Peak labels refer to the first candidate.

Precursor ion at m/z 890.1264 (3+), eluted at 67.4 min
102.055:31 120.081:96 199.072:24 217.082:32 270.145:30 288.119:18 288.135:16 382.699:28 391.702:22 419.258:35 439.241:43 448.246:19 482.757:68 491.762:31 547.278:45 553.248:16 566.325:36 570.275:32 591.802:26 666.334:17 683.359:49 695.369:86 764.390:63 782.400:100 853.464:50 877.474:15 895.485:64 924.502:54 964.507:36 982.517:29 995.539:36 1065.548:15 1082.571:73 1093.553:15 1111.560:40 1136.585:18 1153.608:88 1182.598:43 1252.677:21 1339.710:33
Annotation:
102.055 → imm E
120.081 → imm F
199.072 → internal ES-H2O
217.082 → internal ES
288.119 → internal SEA
419.258 → b1
553.248 → y4-NH3
566.325 → b2
570.275 → y4
666.334 → y5-NH3
683.359 → y5
695.369 → b3
764.390 → b4-H2O
782.400 → b4
853.464 → y7
877.474 → b5-H2O
895.485 → b5
924.502 → y8
964.507 → b6-H2O
982.517 → b6
995.539 → y9
1065.548 → y10-NH3
1082.571 → y10
1093.553 → b7-H2O
1111.560 → b7
1136.585 → y11-NH3
1153.608 → y11
1182.598 → b8
1252.677 → y12
1339.710 → y13
Leading candidate: (tmtpro)-NFESLSEAFSVASAAAVLSH(cam)NR
Est. probability: 60%
Next best: other 40%

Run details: In terms of species, the sample is from Homo sapiens. Conditions of this sample: strain: HEK293; material: cells; fraction: 18. Proteins were proteolysed with trypsin. Acquisition details: instrument Q Exactive, fragmentation HCD.